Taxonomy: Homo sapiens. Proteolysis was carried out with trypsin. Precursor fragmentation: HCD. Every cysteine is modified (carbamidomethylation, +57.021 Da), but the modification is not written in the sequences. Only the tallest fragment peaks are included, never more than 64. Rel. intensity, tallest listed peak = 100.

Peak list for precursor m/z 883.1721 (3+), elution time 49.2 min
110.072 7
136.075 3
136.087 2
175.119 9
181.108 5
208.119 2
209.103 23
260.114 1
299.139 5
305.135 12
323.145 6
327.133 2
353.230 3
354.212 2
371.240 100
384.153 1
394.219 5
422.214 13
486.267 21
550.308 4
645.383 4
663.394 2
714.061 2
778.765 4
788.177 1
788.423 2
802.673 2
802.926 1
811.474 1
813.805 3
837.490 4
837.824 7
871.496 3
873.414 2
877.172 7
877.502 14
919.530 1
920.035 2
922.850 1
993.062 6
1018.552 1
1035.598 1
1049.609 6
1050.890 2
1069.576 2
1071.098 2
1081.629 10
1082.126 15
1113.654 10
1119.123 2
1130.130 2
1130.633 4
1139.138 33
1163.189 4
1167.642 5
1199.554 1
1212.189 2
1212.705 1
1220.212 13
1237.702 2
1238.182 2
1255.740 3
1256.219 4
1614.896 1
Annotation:
y(1)	175.119
y(3)	371.240
y(4)	486.267
y(16)++	919.530
y(17)++	993.062
y(18)++	1049.609
y(19)++	1113.654
y(20)++	1163.189
y(21)++	1220.212
y(21)+++	813.805
y(22)++	1255.740
y(22)+++	837.490
b(2)	209.103
b(3)	323.145
b(4)	422.214
b(5)	550.308
b(6)	663.394
b(19)++	1081.629
b(20)++	1139.138
y(3)-H2O	353.230
y(3)-NH3	354.212
b(3)-H2O	305.135
b(6)-H2O	645.383
b(20)-H2O++	1130.130
b(20)-NH3++	1130.633
a(2)	181.108
a(4)	394.219
prec-H2O+++	877.172
prec-NH3+++	877.502
imm H	110.072
y(22)+++ isotope	837.824
y(16)++ isotope	920.035
b(19)++ isotope	1082.126
Match: HANVKIFSEKLLLLLNRGDDPVR (probable, 90%)
Calculated mass: 2646.4970 Da
Precursor mass error: -0.9 ppm
Intensity explained: 84%
Protein: NCK-interacting protein with SH3 domain (NCKIPSD, Q9NZQ3)
Protein's organism: Homo sapiens
Observed mass: 2646.494 Da
Residues the ladder does not order: S8-D19, P21-V22